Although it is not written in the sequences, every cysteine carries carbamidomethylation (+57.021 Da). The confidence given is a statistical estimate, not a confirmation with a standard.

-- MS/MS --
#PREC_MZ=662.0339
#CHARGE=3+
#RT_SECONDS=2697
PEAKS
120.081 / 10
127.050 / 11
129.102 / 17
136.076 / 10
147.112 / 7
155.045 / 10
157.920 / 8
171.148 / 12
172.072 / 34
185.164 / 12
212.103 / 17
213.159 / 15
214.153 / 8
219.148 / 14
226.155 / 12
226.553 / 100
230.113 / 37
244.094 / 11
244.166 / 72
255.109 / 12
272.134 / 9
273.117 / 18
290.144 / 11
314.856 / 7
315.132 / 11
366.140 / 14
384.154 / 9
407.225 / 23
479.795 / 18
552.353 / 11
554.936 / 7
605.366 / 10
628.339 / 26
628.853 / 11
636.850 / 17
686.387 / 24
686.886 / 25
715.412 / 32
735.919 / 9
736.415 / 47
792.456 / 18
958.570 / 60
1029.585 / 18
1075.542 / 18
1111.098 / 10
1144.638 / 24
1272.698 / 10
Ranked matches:
1) GNTQIVVQDAPGKAVVYPK	near certain
Calculated monoisotopic mass: 1983.0789 Da; Share of listed intensity explained: 63%; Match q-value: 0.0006; Source protein: EF-hand domain-containing protein (JM64_06130, A0A172T413)
Peak labels:
y_1-H2O: 129.102
Y immonium: 136.076
y_1: 147.112
b_2-NH3: 155.045
b_2: 172.072
internal IV-CO: 185.164
internal TQ-H2O: 212.103
internal IV: 213.159
y_2-H2O: 226.155
internal TQ: 230.113
internal QD: 244.094
y_2: 244.166
b_3-H2O: 255.109
b_3: 273.117
internal QDA: 315.132
b_4-NH3: 384.154
y_3: 407.225
y_9++: 479.795
internal PGKAVV: 552.353
y_5: 605.366
y_12-NH3++: 628.339
y_12++: 636.850
y_13++: 686.387
y_13++ 13C: 686.886
y_14++: 735.919
y_15++: 792.456
y_9: 958.570
y_11: 1144.638
y_12: 1272.698

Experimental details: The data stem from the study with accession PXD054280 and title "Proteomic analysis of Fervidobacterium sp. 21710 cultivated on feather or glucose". Digestion of the proteins employed trypsin. Instrument used: Orbitrap Exploris 480.